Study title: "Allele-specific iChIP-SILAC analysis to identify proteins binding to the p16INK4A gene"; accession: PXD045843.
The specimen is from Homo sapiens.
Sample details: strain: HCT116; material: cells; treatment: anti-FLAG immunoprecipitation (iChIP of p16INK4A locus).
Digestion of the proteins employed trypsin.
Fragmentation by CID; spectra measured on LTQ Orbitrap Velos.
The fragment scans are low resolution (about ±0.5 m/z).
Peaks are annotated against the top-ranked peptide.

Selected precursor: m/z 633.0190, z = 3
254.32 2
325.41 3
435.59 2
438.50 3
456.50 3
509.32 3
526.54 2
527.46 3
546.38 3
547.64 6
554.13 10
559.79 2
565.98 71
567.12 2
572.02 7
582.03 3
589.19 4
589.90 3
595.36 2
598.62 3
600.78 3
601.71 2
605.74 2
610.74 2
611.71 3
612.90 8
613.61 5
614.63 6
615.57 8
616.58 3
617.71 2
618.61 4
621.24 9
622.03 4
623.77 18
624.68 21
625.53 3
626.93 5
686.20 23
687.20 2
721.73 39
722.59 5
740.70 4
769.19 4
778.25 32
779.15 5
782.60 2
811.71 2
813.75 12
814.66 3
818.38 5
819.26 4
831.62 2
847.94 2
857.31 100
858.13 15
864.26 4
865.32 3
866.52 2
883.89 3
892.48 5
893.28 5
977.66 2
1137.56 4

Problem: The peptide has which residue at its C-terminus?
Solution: Lysine [K].

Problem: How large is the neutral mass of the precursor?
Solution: 1896.035 Da [(m/z − 1.00728) × 3].

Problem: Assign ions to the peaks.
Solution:
686.20	y11++
721.73	y12++ +A
778.25	y13++ +L
813.75	y14++ +A
857.31	y15++ +S
527.46	b6
509.32	b6-H2O

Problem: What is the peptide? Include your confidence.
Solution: LASALAPSIYEHEDIK[Label:13C(6)]K[Label:13C(6)] (0.99)